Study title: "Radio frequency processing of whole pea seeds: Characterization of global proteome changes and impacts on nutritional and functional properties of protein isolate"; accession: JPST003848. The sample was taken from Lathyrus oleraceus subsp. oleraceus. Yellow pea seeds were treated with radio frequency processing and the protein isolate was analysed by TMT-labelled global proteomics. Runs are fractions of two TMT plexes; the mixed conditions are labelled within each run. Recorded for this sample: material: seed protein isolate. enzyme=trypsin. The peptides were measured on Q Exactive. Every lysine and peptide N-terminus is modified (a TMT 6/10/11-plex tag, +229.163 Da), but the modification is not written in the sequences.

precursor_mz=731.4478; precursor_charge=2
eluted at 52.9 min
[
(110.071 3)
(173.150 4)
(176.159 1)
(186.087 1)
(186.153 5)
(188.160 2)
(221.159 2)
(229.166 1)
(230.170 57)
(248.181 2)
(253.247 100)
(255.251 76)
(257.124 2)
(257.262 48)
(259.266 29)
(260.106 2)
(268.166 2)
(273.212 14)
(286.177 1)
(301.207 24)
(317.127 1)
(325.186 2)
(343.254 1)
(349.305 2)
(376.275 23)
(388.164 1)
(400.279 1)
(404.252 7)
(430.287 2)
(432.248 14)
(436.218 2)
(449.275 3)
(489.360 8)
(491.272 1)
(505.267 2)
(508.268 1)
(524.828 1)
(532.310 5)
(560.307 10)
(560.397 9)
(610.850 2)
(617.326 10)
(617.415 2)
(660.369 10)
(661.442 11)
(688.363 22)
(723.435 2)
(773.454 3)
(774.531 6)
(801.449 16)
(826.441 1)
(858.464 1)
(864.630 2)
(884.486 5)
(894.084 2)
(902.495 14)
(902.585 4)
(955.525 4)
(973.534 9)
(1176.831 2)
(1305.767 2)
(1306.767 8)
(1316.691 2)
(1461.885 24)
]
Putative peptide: AMQGALTAIK
Match confidence: 99%
PTMs: only the fixed ones; Precursor error: +1.4 ppm; Intensity explained: 50%; Bond coverage: 9 of 9; From protein: Isocitrate lyase (KIW84_036285, A0A9D4Y472); Residues: 256-265; Observed mass: 1460.881 Da; Stretches of unproven order: none
Fragment ions:
ion	m/z
y_1 +K	376.275
y_2 +I	489.360
y_3 +A	560.397
y_4 +T	661.442
y_5 +L	774.531
y_7 +GA	902.585
b_1 +A	301.207
b_2 +M	432.248
b_3 +Q	560.307
b_4 +G	617.326
b_5 +A	688.363
b_6 +L	801.449
b_7 +T	902.495
b_8 +A	973.534
b_7-H2O	884.486
b_8-H2O	955.525
a_1	273.212
a_2	404.252
a_3	532.310
a_5	660.369
a_6	773.454
prec	1461.885
QGA internal	257.124
ALT-H2O internal	268.166
ALT internal	286.177
MQG internal	317.127
MQGA internal	388.164
tag ion	230.170